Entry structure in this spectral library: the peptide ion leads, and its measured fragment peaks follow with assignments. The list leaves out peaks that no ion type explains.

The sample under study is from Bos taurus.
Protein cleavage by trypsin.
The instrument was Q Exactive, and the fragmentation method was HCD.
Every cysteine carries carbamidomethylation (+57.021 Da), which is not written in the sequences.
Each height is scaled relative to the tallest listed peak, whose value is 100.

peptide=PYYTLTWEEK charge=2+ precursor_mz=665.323
(147.113,22) y1+
(233.128,100) a2+
(261.124,66) b2+
(692.328,27) y5+
(906.451,54) y7+
(1069.520,84) y8+
(1232.585,40) y9+
Certainty: 0.95

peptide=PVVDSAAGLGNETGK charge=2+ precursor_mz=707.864
(147.113,29) y1+
(169.133,100) a2+
(197.129,92) b2+
(296.197,19) b3+
(411.225,33) b4+
(498.261,12) b5+
(605.287,41) y6+
(775.397,43) y8+
(846.434,35) y9+
(1004.496,32) y11+
(1119.530,51) y12+
(1218.596,67) y13+
Certainty: 0.99